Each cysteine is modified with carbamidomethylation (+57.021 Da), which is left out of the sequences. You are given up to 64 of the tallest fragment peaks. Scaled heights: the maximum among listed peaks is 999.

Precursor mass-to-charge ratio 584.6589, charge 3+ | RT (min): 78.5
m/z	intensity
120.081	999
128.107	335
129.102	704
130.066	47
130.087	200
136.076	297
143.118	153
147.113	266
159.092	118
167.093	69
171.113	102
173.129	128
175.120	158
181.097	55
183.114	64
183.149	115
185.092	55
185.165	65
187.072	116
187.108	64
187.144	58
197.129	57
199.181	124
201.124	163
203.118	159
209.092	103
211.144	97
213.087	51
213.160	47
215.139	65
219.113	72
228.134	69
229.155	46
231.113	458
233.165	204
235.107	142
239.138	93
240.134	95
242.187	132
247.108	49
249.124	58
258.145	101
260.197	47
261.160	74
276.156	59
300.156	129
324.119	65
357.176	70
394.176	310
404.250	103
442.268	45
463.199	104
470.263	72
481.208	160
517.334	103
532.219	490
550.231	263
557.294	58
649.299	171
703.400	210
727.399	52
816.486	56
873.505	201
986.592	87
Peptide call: (+26)-FGYSSVVLGLGELKEK, probability 0.90
Modifications: an acetaldehyde adduct on the N-terminus; Theoretical neutral mass: 1750.9505 Da; Share of listed intensity explained: 63%; Bonds covered: 11 of 15; Species: Treponema denticola; Observed mass: 1750.955 Da; Order taken from the database: F1-G2, S5-V7, G11-E12
Ions assigned: imm F at 120.081, y1-H2O at 129.102, y1-NH3 at 130.087, imm Y at 136.076, LG-CO internal at 143.118, y1 at 147.113, LG internal at 171.113, VL-CO internal at 185.165, GE internal at 187.072, SV internal at 187.108, a2 at 203.118, VL internal at 213.160, GLG internal at 228.134, b2 at 231.113, LK internal at 242.187, y2-H2O at 258.145, y2 at 276.156, LGE internal at 300.156, GLGE internal at 357.176, b3 at 394.176, y3 at 404.250, b4-H2O at 463.199, b4 at 481.208, y4 at 517.334, b5-H2O at 550.231, b6-H2O at 649.299, y6 at 703.400, y7 at 816.486, y8 at 873.505, y9 at 986.592

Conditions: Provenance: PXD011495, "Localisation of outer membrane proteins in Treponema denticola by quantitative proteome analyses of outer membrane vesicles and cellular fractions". Taxonomy: Treponema denticola ATCC 35405. The sample: strain: ATCC 35405. Enzyme: trypsin. Instrument: Q Exactive (fragmentation by HCD).